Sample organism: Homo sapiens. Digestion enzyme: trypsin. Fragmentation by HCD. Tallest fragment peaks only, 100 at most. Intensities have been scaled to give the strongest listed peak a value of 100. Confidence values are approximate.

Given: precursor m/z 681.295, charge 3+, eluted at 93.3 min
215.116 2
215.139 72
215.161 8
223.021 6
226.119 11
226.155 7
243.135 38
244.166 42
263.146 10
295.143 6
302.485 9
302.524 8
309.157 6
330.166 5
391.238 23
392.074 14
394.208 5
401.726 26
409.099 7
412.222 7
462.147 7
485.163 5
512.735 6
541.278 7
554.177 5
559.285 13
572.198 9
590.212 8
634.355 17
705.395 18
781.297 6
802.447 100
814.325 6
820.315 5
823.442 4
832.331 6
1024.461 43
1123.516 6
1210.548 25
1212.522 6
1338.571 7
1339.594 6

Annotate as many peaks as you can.
ion	m/z
y2	244.17
y3	391.24
y6	634.36
y7	705.40
y8	802.45
y8++	401.73
y9	1024.46
y9++	512.74
y10	1210.55
b2	243.14
b3	330.17
b9	832.33
y2-H2O	226.16
b9-H2O	814.33
a2	215.14
internal PAG	226.12
internal WC[Cysteinyl]	409.10
internal PAGSV	412.22
internal PAGSVF	559.29

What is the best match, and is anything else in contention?
* LESSDGDGAWC[Cysteinyl]PAGSVFPK (confidence 90%)